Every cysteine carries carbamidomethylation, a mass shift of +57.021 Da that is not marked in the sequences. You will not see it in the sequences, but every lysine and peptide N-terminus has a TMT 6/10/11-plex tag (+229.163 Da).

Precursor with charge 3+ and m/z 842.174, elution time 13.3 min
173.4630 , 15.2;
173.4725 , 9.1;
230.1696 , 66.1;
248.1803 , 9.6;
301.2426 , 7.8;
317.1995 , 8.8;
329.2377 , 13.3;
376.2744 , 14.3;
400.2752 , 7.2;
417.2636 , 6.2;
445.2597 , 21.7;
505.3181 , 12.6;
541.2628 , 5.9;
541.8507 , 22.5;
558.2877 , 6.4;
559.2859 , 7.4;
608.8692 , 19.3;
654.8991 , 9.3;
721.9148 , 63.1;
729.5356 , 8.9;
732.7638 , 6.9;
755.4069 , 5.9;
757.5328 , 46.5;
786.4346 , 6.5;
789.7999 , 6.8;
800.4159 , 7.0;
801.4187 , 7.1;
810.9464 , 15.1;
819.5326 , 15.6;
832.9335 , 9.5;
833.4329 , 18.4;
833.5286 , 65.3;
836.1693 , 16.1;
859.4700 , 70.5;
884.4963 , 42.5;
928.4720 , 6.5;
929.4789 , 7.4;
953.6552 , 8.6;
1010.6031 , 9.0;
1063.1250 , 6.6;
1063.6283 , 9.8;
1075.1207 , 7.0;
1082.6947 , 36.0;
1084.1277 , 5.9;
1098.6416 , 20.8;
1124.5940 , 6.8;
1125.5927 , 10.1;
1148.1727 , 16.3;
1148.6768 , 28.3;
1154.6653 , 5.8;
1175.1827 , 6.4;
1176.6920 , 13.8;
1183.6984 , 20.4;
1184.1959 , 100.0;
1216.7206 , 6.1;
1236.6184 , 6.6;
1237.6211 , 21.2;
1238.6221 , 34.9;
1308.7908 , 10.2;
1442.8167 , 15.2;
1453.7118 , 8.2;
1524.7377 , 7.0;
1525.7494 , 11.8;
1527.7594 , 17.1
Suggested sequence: VAKPVEPEKPQEEK (0.99)
Modified residues: only the fixed ones; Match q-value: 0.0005; Taxon: Chaetomium thermophilum; Precursor neutral mass: 2523.500 Da
Interpreted peaks: 859.4700 y5; 230.1696 intact tag; 833.5286 b9++; 721.9148 y8++; 757.5328 b3; 884.4963 y11++; 1082.6947 b6; 541.8507 b6++; 1098.6416 y13++; 608.8692 y6++; 836.1693 prec-H2O+++; 1442.8167 y8; 376.2744 y1; 329.2377 b1; 505.3181 y2; 1308.7908 b8; 1063.6283 y12++ M+1; 654.8991 b8++; 1010.6031 b12++; 729.5356 a3; 953.6552 b5; 301.2426 a1; 400.2752 b2; 1075.1207 b13++; 732.7638 y13+++; 1063.1250 y12++; 786.4346 y9++; 1216.7206 y6

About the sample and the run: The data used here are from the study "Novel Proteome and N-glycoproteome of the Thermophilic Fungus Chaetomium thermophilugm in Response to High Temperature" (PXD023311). The sample analysed here came from Thermochaetoides thermophila. Sample conditions: strain: CGMCC 3.17990; material: mycelium; medium: CCM medium; time: 3 days growth; temperature: 30, 50 and 55 °C mixed in one TMT set; fraction: 16. The digestion used trypsin. The mass spectrometer used was Q Exactive Plus, with HCD as the fragmentation method.